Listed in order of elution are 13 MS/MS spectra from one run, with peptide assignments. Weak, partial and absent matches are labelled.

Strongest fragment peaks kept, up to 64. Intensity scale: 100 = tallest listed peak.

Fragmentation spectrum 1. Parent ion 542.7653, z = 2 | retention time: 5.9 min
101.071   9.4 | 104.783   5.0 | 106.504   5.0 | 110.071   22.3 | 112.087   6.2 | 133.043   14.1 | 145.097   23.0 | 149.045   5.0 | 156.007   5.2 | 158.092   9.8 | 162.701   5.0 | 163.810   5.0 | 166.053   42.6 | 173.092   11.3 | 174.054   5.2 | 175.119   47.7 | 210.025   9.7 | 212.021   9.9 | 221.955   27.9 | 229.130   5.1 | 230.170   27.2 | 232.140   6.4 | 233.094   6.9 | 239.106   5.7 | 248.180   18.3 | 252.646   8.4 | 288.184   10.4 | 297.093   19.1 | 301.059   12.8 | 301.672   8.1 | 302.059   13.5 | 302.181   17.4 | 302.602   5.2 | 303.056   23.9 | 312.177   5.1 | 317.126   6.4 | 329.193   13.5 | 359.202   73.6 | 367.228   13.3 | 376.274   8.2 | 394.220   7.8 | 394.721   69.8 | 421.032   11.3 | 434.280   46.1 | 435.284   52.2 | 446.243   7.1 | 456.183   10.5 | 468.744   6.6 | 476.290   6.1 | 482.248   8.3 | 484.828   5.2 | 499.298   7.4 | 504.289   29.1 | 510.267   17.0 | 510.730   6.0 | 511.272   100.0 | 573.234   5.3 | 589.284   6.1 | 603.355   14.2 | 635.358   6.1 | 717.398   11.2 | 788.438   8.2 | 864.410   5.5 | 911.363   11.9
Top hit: [+229.1629]-HHVNAMM[+15.9949]
Certainty: very high
Modified residues: a TMT 6/10/11-plex tag on the N-terminus and oxidation on M7; Formula: C42[13C]4H74N13[15N]O12S2; Theoretical neutral mass: 1083.5157 Da; Mass error: +0.4 ppm; Explained intensity: 34%; Backbone bonds with an ion: 6 of 6; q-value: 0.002; Specificity: one end was not made by the enzyme
Assignments: 166.053 y1+ +M[+15.9949] | 297.093 y2+ +M | 367.228 b1+ +[+229.1629]-H | 504.289 b2+ +H | 603.355 b3+ +V | 717.398 b4+ +N | 359.202 b4++ | 788.438 b5+ +A | 394.721 b5++ | 233.094 y2-CH4SO+ | 476.290 a2+ | 317.126 internal NAM | 110.071 immonium H | 230.170 intact tag

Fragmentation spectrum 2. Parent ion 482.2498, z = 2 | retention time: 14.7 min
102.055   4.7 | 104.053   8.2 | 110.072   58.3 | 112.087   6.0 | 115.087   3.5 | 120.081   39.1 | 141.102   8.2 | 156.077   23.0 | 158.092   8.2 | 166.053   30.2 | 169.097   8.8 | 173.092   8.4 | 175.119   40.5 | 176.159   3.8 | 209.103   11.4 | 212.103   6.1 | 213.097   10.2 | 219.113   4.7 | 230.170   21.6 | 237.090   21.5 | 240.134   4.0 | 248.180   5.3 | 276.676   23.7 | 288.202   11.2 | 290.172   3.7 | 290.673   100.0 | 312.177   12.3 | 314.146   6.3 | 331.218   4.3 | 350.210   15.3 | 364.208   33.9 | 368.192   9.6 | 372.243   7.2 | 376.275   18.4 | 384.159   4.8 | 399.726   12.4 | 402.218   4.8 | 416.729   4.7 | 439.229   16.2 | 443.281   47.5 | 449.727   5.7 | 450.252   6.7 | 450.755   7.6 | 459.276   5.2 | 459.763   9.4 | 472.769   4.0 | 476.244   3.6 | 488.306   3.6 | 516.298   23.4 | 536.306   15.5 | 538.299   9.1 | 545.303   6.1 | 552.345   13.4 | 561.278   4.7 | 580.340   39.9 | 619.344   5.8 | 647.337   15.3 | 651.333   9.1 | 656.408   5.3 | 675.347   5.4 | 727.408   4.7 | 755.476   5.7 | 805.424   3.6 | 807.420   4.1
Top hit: [+229.1629]-AAAHFAM[+15.9949]
Certainty: high
Modified residues: a TMT 6/10/11-plex tag on the N-terminus and oxidation on M7; Formula: C40[13C]4H67N10[15N]O11S; Theoretical neutral mass: 962.4847 Da; Mass error: +0.4 ppm; Explained intensity: 55%; Backbone bonds with an ion: 5 of 6; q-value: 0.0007; Specificity: one end was not made by the enzyme
Assignments: 166.053 y1+ +M[+15.9949] | 237.090 y2+ +A | 384.159 y3+ +F | 372.243 b2+ +[+229.1629]-AA | 443.281 b3+ +A | 580.340 b4+ +H | 290.673 b4++ | 727.408 b5+ +F | 364.208 b5++ | 399.726 b6++ +A | 102.055 y1-CH4SO+ | 173.092 y2-CH4SO+ | 552.345 a4+ | 450.252 p-CH4SO++ | 209.103 internal AH | 219.113 internal FA | 104.053 immonium M | 110.072 immonium H | 120.081 immonium F | 230.170 intact tag | 450.755 p-CH4SO++ M+1

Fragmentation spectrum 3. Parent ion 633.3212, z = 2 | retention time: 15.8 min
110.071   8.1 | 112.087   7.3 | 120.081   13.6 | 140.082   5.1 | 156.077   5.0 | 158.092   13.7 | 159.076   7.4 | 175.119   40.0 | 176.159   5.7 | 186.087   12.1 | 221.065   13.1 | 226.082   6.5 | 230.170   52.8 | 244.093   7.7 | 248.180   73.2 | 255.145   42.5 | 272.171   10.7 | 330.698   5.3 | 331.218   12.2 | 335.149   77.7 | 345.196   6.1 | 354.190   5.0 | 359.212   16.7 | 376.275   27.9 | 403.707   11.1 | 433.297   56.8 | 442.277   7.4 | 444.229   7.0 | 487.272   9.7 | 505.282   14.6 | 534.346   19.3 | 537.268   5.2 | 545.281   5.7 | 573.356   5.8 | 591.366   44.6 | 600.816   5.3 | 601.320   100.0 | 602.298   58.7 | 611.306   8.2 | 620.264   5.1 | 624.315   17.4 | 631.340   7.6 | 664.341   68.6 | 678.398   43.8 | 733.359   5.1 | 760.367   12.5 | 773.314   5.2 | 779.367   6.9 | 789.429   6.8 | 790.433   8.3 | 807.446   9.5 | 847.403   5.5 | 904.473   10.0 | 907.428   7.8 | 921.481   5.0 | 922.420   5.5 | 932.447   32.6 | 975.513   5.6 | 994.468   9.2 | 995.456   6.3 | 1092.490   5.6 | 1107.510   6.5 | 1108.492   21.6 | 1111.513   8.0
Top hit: [+229.1629]-EQN[+0.9840]TGSFPR
Certainty: very high
Modified residues: a TMT 6/10/11-plex tag on the N-terminus and deamidation on N3; Formula: C51[13C]4H85N14[15N]O19; Theoretical neutral mass: 1264.6251 Da; Mass error: +2.2 ppm; Explained intensity: 35%; Backbone bonds with an ion: 7 of 8; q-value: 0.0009
Assignments: 175.119 y1+ +R | 272.171 y2+ +P | 664.341 y6+ | 779.367 y7+ +N[+0.9840] | 907.428 y8+ +Q | 359.212 b1+ +[+229.1629]-E | 487.272 b2+ +Q | 602.298 b3+ +N[+0.9840] | 760.367 b5+ +TG | 847.403 b6+ +S | 994.468 b7+ +F | 158.092 y1-NH3+ | 255.145 y2-NH3+ | 545.281 y5-H2O+ | 331.218 a1+ | 624.315 p-H2O++ | 112.087 immonium R-NH3 | 120.081 immonium F | 230.170 intact tag

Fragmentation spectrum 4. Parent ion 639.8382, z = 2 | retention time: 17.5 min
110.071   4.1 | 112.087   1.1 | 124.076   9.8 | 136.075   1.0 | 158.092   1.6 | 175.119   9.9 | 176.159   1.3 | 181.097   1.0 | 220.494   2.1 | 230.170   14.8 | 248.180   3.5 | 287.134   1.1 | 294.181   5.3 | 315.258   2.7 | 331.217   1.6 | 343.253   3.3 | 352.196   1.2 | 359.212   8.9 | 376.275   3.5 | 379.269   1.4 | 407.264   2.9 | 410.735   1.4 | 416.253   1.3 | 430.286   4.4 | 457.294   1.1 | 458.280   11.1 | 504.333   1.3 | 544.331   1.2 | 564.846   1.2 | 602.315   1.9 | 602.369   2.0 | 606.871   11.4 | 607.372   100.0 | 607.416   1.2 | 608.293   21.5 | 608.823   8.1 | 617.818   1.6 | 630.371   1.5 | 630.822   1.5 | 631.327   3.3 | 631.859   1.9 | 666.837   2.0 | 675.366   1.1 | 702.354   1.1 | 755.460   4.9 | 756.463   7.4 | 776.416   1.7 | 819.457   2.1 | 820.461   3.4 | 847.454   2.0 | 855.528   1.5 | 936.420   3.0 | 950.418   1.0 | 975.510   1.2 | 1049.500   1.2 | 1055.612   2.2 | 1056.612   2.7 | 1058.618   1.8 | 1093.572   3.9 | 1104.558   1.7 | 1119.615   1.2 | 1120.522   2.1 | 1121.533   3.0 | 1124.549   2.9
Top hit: [+229.1629]-INSMTAQER
Certainty: high
Modified residues: a TMT 6/10/11-plex tag on the N-terminus; Formula: C49[13C]4H92N15[15N]O18S; Theoretical neutral mass: 1277.6601 Da; Mass error: +1.4 ppm; Explained intensity: 17%; Backbone bonds with an ion: 8 of 8; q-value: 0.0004; Specificity: one end was not made by the enzyme
Assignments: 175.119 y1+ +R | 936.420 y8+ | 343.253 b1+ +[+229.1629]-I | 457.294 b2+ +N | 544.331 b3+ +S | 675.366 b4+ +M | 776.416 b5+ +T | 847.454 b6+ +A | 975.510 b7+ +Q | 1104.558 b8+ +E | 158.092 y1-NH3+ | 287.134 y2-NH3+ | 315.258 a1+ | 819.457 a6+ | 631.327 p-NH3++ | 112.087 immonium R-NH3 | 230.170 intact tag

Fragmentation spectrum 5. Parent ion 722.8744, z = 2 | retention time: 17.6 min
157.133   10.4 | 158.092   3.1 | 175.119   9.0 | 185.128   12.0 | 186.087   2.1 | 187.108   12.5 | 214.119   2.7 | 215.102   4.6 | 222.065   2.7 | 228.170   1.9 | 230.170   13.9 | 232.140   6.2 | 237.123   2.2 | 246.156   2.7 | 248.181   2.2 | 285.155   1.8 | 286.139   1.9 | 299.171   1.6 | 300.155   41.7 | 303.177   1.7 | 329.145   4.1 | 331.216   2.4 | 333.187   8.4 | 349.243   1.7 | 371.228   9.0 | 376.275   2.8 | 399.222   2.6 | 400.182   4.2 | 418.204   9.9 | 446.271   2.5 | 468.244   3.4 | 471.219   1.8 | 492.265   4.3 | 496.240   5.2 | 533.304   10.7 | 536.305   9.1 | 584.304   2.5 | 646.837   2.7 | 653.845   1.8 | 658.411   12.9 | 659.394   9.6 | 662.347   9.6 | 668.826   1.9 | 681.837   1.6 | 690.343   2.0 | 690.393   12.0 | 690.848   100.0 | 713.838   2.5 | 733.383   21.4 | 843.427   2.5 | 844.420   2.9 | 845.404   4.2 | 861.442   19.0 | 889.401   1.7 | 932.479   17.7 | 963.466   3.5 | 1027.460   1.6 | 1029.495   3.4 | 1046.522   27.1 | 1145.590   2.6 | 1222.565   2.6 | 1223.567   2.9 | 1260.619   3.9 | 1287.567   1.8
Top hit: LADVNAQAESISAR
Certainty: very high
Modified residues: none; Formula: C59H101N19O23; Theoretical neutral mass: 1443.7318 Da; Mass error: +1.7 ppm; Explained intensity: 53%; Backbone bonds with an ion: 12 of 13; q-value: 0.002
Assignments: 175.119 y1+ +R | 246.156 y2+ +A | 333.187 y3+ +S | 446.271 y4+ +I | 533.304 y5+ +S | 662.347 y6+ +E | 733.383 y7+ +A | 861.442 y8+ +Q | 932.479 y9+ +A | 1046.522 y10+ +N | 1145.590 y11+ +V | 1260.619 y12+ +D | 185.128 b2+ +LA | 300.155 b3+ +D | 399.222 b4+ +V | 584.304 b6+ +NA | 158.092 y1-NH3+ | 843.427 y8-H2O+ | 844.420 y8-NH3+ | 1029.495 y10-NH3+ | 496.240 b5-NH3+ | 157.133 a2+ | 371.228 a4+ | 186.087 internal NA | 187.108 internal DV-CO | 214.119 internal VN | 215.102 internal DV | 285.155 internal VNA | 286.139 internal ADV | 329.145 internal DVN | 400.182 internal ADVN

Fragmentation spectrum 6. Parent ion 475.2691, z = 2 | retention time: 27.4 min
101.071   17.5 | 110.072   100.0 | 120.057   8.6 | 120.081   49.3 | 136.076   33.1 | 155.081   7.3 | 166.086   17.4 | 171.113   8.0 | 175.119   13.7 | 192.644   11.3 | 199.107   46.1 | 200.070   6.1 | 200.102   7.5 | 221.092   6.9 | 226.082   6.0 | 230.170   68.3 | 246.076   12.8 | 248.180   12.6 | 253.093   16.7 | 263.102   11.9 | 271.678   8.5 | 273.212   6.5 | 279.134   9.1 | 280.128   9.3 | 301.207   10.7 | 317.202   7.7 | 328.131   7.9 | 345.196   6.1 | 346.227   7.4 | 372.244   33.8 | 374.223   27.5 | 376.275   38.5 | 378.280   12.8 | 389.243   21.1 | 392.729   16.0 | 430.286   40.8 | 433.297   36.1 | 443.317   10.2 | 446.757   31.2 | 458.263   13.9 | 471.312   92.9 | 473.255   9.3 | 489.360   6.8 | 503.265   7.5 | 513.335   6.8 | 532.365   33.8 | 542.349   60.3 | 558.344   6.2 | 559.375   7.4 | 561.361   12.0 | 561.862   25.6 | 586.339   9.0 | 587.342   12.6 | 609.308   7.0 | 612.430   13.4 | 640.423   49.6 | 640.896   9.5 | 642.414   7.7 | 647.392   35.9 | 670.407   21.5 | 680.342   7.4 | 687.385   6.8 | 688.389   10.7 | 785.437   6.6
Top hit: [+229.1629]-AAVAQNF
Certainty: very high
Modified residues: a TMT 6/10/11-plex tag on the N-terminus; Formula: C40[13C]4H69N10[15N]O12; Theoretical neutral mass: 948.5232 Da; Mass error: +0.5 ppm; Explained intensity: 33%; Backbone bonds with an ion: 6 of 6; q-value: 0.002; Specificity: one end was not made by the enzyme
Assignments: 166.086 y1+ +F | 280.128 y2+ +N | 301.207 b1+ +[+229.1629]-A | 372.244 b2+ +A | 471.312 b3+ +V | 542.349 b4+ +A | 670.407 b5+ +Q | 263.102 y2-NH3+ | 273.212 a1+ | 443.317 a3+ | 642.414 a5+ | 101.071 immonium Q | 120.081 immonium F | 230.170 intact tag

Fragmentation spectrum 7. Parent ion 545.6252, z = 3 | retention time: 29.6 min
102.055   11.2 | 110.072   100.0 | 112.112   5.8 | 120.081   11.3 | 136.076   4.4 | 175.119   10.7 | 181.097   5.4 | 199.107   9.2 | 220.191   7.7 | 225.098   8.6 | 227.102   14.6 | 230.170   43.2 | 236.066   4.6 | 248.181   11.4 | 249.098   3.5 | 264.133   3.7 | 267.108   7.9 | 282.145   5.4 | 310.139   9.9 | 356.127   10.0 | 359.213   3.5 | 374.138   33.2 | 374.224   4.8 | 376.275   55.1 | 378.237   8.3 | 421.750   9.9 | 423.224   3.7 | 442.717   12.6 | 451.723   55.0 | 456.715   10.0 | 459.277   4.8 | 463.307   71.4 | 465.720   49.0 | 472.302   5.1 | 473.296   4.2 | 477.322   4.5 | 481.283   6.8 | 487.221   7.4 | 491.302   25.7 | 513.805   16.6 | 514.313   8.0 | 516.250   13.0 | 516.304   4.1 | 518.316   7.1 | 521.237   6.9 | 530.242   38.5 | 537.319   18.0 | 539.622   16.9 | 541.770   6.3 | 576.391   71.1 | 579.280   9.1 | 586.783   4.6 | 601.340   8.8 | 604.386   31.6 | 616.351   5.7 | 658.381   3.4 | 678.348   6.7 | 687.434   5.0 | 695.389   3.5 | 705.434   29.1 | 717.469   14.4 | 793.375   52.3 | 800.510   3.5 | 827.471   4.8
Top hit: [+229.1629]-MW[+31.9898]VDHELSK[+229.1629]
Certainty: low
Next best: [+229.1629]-M[+31.9898]WVDHELSK[+229.1629] [very low]
The fragments leave the site open.
Assignments for the first candidate: 376.275 y1+ +K[+229.1629] | 463.307 y2+ +S | 576.391 y3+ +L | 705.434 y4+ +E | 421.750 y5++ +H | 579.280 b2+ +[+229.1629]-MW[+31.9898] | 678.348 b3+ +V | 793.375 b4+ +D | 465.720 b5++ +H | 530.242 b6++ +E | 586.783 b7++ +L | 456.715 b5-H2O++ | 521.237 b6-H2O++ | 539.622 p-H2O+++ | 249.098 internal HE-H2O | 267.108 internal HE | 102.055 immonium E | 110.072 immonium H | 230.170 intact tag

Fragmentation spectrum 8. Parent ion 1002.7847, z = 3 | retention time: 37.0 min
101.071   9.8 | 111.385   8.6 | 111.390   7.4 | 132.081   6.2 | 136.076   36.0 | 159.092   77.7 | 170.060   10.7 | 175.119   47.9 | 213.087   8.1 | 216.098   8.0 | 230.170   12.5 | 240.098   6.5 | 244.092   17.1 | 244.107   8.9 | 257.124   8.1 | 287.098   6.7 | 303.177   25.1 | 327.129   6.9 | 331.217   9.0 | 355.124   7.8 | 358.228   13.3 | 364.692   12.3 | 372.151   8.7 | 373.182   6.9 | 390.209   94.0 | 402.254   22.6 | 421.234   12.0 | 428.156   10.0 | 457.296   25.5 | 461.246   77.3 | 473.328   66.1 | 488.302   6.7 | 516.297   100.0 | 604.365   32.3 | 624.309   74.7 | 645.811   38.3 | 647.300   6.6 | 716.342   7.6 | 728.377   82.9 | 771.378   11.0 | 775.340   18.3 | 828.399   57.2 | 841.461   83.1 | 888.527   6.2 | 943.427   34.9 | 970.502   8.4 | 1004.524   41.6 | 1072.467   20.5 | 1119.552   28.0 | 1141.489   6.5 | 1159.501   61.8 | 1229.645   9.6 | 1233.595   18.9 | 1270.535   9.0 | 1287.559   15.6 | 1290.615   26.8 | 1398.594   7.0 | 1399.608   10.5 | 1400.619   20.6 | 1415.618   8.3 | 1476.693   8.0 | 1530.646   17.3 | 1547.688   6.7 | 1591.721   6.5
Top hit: [+229.1629]-TANPDLYDNGWDQQSEDGFYASQR
Certainty: very high
Modified residues: a TMT 6/10/11-plex tag on the N-terminus; Formula: C127[13C]4H185N34[15N]O47; Theoretical neutral mass: 3005.3267 Da; Mass error: +1.9 ppm; Explained intensity: 78%; Backbone bonds with an ion: 22 of 23; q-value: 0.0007; Specificity: one end was not made by the enzyme
Assignments: 175.119 y1+ +R | 303.177 y2+ +Q | 390.209 y3+ +S | 461.246 y4+ +A | 624.309 y5+ +Y | 771.378 y6+ +F | 828.399 y7+ +G | 943.427 y8+ +D | 1072.467 y9+ +E | 1159.501 y10+ +S | 1287.559 y11+ +Q | 1415.618 y12+ +Q | 1530.646 y13+ +D | 331.217 b1+ +[+229.1629]-T | 402.254 b2+ +A | 516.297 b3+ +N | 728.377 b5+ +PD | 841.461 b6+ +L | 1004.524 b7+ +Y | 1119.552 b8+ +D | 1233.595 b9+ +N | 1290.615 b10+ +G | 1476.693 b11+ +W | 1591.721 b12+ +D | 373.182 y3-NH3+ | 1141.489 y10-H2O+ | 1270.535 y11-NH3+ | 1398.594 y12-NH3+ | 488.302 a3+ | 213.087 internal PD | 216.098 internal QS | 244.092 internal DQ | 244.107 internal GW | 257.124 internal QQ | 287.098 internal DNG | 327.129 internal NPD | 372.151 internal DQQ | 101.071 immonium Q | 136.076 immonium Y | 159.092 immonium W | 230.170 intact tag | 1399.608 y12-NH3+ M+1

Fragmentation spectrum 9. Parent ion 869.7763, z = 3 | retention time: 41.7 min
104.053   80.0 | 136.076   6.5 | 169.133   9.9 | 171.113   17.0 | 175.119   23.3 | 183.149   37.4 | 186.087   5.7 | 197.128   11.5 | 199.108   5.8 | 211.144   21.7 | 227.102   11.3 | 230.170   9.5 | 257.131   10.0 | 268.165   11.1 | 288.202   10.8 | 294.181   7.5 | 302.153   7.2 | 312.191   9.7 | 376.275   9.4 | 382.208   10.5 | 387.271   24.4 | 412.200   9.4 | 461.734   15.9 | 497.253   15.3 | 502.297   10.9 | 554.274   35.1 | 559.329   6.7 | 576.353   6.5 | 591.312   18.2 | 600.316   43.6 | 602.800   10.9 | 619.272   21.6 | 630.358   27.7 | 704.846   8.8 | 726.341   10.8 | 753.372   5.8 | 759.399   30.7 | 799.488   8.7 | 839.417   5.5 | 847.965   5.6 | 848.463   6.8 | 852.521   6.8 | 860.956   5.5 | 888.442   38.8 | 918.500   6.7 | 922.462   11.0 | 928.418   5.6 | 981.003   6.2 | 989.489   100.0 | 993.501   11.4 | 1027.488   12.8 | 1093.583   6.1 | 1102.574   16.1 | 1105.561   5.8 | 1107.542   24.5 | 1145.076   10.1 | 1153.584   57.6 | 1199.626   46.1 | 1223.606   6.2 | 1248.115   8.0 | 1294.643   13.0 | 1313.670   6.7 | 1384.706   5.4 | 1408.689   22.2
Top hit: LGMPEEDRVPVANPLTEEQDVLR
Certainty: very high
Modified residues: none; Formula: C111H183N31O39S; Theoretical neutral mass: 2606.3010 Da; Mass error: +2.3 ppm; Explained intensity: 75%; Backbone bonds with an ion: 17 of 22; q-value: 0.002
Assignments: 175.119 y1+ +R | 288.202 y2+ +L | 387.271 y3+ +V | 502.297 y4+ +D | 630.358 y5+ +Q | 759.399 y6+ +E | 888.442 y7+ +E | 989.489 y8+ +T | 1102.574 y9+ +L | 1199.626 y10+ +P | 600.316 y10++ | 1313.670 y11+ +N | 1384.706 y12+ +A | 918.500 y16++ | 1153.584 y20++ | 171.113 b2+ +LG | 302.153 b3+ +M | 928.418 b8+ | 1027.488 b9+ +V | 1223.606 b11+ +PV | 1294.643 b12+ +A | 1408.689 b13+ +N | 704.846 b13++ | 753.372 b14++ +P | 591.312 y10-H2O++ | 1145.076 y20-NH3++ | 169.133 internal VP-CO | 183.149 internal PL-CO | 186.087 internal AN | 197.128 internal VP | 199.108 internal PE-CO | 211.144 internal PL | 227.102 internal PE | 268.165 internal PVA | 294.181 internal PLT-H2O | 312.191 internal PLT | 382.208 internal PVAN | 726.341 internal PEEDRV | 104.053 immonium M

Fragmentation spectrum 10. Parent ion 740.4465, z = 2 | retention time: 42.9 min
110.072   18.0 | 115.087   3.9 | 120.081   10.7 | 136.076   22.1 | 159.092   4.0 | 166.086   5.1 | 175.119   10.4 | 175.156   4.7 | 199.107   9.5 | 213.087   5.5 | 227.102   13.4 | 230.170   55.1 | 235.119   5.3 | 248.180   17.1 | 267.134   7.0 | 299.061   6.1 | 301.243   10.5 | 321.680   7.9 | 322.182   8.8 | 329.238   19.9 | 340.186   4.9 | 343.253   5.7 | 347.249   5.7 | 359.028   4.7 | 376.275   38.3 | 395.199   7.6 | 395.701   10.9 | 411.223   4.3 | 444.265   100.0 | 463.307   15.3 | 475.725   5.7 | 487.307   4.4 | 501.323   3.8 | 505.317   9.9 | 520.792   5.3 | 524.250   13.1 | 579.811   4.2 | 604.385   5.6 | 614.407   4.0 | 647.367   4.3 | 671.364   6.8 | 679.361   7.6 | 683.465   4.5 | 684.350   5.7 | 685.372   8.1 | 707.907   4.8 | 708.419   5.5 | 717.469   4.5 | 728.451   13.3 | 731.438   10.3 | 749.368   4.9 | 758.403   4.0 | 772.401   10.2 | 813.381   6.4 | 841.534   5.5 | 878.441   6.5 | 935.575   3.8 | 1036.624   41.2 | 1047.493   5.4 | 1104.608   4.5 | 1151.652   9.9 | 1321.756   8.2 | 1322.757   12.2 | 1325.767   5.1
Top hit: [+229.1629]-VN[+0.9840]TAFLVEK[+229.1629]
Certainty: very high
Modified residues: a TMT 6/10/11-plex tag on the N-terminus, deamidation on N2 and a TMT 6/10/11-plex tag on K9; Formula: C63[13C]8H116N12[15N]2O19; Theoretical neutral mass: 1478.8750 Da; Mass error: +2.3 ppm; Explained intensity: 47%; Backbone bonds with an ion: 7 of 8; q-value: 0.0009
Assignments: 376.275 y1+ +K[+229.1629] | 505.317 y2+ +E | 604.385 y3+ +V | 717.469 y4+ +L | 935.575 y6+ +AF | 1036.624 y7+ +T | 1151.652 y8+ +N[+0.9840] | 329.238 b1+ +[+229.1629]-V | 444.265 b2+ +N[+0.9840] | 1104.608 b8+ | 487.307 y2-H2O+ | 301.243 a1+ | 731.438 p-H2O++ | 120.081 immonium F | 230.170 intact tag

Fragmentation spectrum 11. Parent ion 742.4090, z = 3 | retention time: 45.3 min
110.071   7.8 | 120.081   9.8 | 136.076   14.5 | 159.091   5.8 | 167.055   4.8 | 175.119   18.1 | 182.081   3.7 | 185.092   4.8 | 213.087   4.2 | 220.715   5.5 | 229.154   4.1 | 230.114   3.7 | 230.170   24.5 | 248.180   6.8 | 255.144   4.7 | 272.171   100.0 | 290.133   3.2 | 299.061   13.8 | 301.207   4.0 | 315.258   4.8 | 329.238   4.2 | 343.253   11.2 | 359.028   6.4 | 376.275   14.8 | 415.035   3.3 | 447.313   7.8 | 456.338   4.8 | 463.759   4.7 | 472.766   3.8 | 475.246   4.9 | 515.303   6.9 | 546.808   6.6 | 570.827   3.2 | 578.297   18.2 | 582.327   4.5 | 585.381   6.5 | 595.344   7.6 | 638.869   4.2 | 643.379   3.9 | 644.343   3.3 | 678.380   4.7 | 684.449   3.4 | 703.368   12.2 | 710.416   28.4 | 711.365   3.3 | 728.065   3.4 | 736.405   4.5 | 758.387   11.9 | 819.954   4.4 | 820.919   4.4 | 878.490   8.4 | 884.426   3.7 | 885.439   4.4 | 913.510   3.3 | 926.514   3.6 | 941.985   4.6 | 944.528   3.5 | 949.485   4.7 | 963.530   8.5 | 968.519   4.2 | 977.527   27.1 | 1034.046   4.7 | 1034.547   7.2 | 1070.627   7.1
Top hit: no confident match

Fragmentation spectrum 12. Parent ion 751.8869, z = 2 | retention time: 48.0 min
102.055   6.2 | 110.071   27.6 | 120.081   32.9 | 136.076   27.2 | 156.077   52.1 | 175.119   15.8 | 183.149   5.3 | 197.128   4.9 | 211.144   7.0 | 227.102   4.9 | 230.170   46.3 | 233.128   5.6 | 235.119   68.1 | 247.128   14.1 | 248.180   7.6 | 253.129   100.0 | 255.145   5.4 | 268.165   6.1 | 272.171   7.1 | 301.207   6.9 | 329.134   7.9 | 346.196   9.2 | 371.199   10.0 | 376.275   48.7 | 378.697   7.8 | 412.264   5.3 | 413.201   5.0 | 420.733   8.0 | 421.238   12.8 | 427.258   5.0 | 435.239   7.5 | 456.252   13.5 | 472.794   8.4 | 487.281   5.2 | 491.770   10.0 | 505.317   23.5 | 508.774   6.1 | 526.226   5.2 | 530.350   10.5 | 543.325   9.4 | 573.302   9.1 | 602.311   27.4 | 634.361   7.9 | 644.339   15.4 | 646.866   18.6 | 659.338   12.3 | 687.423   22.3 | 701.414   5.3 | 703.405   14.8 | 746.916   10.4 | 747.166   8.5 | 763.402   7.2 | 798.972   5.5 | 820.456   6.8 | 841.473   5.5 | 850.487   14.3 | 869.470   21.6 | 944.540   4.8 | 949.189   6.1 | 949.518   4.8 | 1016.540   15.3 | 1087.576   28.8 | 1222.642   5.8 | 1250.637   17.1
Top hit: [+229.1629]-AWDGPIFAYPH
Certainty: very high
Modified residues: a TMT 6/10/11-plex tag on the N-terminus; Formula: C71[13C]4H100N15[15N]O17; Theoretical neutral mass: 1501.7557 Da; Mass error: +2.4 ppm; Explained intensity: 52%; Backbone bonds with an ion: 9 of 10; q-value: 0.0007; Specificity: one end was not made by the enzyme
Assignments: 156.077 y1+ +H | 253.129 y2+ +P | 301.207 b1+ +[+229.1629]-A | 487.281 b2+ +W | 602.311 b3+ +D | 659.338 b4+ +G | 869.470 b6+ +PI | 1016.540 b7+ +F | 1087.576 b8+ +A | 1250.637 b9+ +Y | 235.119 y2-H2O+ | 841.473 a6+ | 1222.642 a9+ | 268.165 internal GPI | 110.071 immonium H | 120.081 immonium F | 136.076 immonium Y | 230.170 intact tag

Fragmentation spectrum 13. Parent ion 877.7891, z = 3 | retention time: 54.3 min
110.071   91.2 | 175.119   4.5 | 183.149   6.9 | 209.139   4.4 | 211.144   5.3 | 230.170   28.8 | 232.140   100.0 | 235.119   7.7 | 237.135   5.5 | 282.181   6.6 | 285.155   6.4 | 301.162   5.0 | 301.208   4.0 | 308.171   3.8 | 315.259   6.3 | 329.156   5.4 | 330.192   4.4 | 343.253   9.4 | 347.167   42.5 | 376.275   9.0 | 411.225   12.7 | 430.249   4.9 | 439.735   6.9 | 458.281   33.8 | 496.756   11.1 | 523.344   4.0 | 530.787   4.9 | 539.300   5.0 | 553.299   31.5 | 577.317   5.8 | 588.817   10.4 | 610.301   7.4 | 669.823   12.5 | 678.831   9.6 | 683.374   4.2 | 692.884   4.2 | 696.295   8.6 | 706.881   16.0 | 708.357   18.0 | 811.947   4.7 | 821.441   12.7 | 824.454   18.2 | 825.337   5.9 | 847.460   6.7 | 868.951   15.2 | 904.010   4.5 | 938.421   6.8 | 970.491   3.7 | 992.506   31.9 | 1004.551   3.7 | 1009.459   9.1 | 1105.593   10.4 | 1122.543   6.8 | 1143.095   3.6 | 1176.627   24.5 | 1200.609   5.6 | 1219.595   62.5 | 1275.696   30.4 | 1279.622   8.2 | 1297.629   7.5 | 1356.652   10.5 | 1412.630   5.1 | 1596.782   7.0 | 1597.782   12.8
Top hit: [+229.1629]-AEFMLGNIAVHPLALEAYDN[+0.9840]GR
Certainty: very high
Modified residues: a TMT 6/10/11-plex tag on the N-terminus and deamidation on N20; Formula: C115[13C]4H184N29[15N]O35S; Theoretical neutral mass: 2630.3366 Da; Mass error: +3.4 ppm; Explained intensity: 72%; Backbone bonds with an ion: 18 of 21; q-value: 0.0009
Assignments: 175.119 y1+ +R | 232.140 y2+ +G | 347.167 y3+ +N[+0.9840] | 696.295 y6+ +AYD | 825.337 y7+ +E | 938.421 y8+ +L | 1009.459 y9+ +A | 1122.543 y10+ +L | 1219.595 y11+ +P | 610.301 y11++ | 1356.652 y12+ +H | 678.831 y12++ | 301.208 b1+ +[+229.1629]-A | 430.249 b2+ +E | 577.317 b3+ +F | 708.357 b4+ +M | 821.441 b5+ +L | 992.506 b7+ +GN | 1105.593 b8+ +I | 1176.627 b9+ +A | 1275.696 b10+ +V | 706.881 b11++ +H | 811.947 b13++ +PL | 904.010 b15++ +AL | 1143.095 b19++ | 1200.609 b20++ +N[+0.9840] | 329.156 y3-H2O+ | 669.823 y12-H2O++ | 183.149 internal PL-CO | 209.139 internal VH-CO | 211.144 internal PL | 235.119 internal HP | 237.135 internal VH | 282.181 internal PLA | 285.155 internal LGN | 308.171 internal AVH | 110.071 immonium H | 230.170 intact tag

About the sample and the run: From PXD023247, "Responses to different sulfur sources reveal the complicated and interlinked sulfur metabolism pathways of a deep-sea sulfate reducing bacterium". Species: Oceanidesulfovibrio marinus. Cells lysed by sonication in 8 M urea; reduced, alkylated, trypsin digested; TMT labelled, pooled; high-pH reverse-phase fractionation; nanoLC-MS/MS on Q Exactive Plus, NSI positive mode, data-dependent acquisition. Sample conditions: run type: fraction series; strain: CS1; material: cells. Digested with trypsin. MS instrument: Q Exactive Plus | fragmentation: HCD.